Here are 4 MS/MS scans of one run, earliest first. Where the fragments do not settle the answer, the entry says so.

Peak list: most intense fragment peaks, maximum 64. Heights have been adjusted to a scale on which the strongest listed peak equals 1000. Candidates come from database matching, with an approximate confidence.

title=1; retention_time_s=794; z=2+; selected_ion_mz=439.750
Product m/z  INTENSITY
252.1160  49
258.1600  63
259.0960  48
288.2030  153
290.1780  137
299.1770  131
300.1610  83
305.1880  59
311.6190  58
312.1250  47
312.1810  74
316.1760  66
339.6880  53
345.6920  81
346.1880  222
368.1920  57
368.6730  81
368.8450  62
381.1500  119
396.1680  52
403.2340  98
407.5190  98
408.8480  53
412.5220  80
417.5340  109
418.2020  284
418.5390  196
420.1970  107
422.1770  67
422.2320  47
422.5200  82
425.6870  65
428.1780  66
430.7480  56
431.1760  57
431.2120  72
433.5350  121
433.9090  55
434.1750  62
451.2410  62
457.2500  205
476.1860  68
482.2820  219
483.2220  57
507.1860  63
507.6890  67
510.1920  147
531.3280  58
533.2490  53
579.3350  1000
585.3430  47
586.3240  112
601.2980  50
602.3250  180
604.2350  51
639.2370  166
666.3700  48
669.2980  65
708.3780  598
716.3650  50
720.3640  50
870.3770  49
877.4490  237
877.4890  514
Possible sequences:
  GIEPGLHR (75%)
Labelled peaks:
312.18,y2
482.28,y4
579.34,y5
708.38,y6
345.69,y6-H2O^2
Likely interfering peptide: NHEEEM[+15.9949]KDLR/3 at m/z 439.54, with y2 288.20, b3 381.15, b4 510.19, y4 531.33, b5 639.24

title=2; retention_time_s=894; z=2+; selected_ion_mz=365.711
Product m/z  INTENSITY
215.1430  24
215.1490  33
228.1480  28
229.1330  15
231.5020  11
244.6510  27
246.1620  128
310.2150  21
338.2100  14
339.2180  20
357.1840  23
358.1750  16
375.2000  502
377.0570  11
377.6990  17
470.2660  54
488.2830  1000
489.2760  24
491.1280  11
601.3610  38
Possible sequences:
  ELLGGGGK (90%)
PTMs: none; Molecular formula: C31H55N9O11; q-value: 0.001; Residues the ladder does not order: G6-K8
Labelled peaks:
375.20,y5
488.28,y6
601.36,y7
470.27,b5
358.18,y5-NH3
338.21,b3-H2O
215.14,a2

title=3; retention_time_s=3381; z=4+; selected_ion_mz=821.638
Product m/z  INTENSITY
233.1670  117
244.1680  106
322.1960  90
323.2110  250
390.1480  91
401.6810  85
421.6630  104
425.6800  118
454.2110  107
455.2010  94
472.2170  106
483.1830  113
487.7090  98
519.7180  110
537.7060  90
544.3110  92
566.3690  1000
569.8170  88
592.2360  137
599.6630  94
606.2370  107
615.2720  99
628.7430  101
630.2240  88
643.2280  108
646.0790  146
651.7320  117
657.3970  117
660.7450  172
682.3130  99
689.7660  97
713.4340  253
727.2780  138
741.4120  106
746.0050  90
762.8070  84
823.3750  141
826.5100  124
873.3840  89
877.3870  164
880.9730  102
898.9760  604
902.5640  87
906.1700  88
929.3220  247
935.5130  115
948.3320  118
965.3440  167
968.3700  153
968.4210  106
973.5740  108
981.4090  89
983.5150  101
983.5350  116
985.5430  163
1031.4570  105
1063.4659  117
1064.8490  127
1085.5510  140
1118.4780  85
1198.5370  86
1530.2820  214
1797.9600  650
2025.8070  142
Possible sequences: no confident match

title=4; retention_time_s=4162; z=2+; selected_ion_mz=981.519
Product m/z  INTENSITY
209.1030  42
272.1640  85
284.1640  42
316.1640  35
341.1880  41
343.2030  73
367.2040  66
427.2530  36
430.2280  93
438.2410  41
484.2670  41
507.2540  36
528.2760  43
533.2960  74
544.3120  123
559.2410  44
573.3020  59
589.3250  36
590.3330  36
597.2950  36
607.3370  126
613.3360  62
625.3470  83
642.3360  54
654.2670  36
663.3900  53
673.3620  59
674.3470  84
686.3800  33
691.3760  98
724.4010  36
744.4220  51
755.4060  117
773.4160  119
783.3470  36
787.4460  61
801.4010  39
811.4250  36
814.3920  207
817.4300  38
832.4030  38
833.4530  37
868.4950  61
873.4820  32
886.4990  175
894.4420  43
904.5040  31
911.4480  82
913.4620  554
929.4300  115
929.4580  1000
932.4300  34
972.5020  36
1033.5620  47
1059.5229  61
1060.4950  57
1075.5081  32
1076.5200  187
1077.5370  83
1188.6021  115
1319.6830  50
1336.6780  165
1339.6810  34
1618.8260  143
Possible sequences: no reliable match

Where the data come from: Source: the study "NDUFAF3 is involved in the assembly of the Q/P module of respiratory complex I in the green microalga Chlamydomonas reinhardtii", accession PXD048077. Organism: Chlamydomonas reinhardtii. Sample conditions: material: purified mitochondria; extract: immunoprecipitation eluate. Digested with trypsin. Note that the instrument was Q Exactive.